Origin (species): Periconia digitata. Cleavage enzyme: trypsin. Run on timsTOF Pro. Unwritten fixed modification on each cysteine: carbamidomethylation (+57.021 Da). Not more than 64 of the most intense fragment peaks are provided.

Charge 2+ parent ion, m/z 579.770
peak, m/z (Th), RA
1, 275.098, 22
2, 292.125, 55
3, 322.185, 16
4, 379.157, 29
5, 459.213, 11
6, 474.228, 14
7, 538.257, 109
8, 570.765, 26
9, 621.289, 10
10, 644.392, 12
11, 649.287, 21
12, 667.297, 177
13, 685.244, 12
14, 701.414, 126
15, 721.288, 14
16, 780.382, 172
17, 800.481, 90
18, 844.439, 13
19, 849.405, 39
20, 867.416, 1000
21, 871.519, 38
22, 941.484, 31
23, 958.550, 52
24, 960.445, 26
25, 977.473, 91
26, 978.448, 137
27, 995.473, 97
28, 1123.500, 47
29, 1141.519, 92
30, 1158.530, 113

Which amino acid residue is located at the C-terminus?
The residue is arginine (R).

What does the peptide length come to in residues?
A total of 9 residues.

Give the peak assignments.
- 322.185: y2
- 538.257: y4
- 667.297: y5
- 780.382: y6
- 867.416: y7
- 995.473: y8
- 292.125: b2
- 379.157: b3
- 621.289: b5
- 649.287: y5-H2O
- 849.405: y7-H2O
- 977.473: y8-H2O
- 978.448: y8-NH3
- 275.098: b2-NH3
- 474.228: b4-H2O
- 570.765: precursor-H2O^2+
- 1158.530: precursor

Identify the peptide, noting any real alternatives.
YQSLESEFR
Conf.: 0.99
Looks chimeric with: SNSAVGLELAAK (2+, m/z 580.32): b5 459.213, y6 644.392, y7 701.414, y8 800.481, y9 871.519, y10 958.550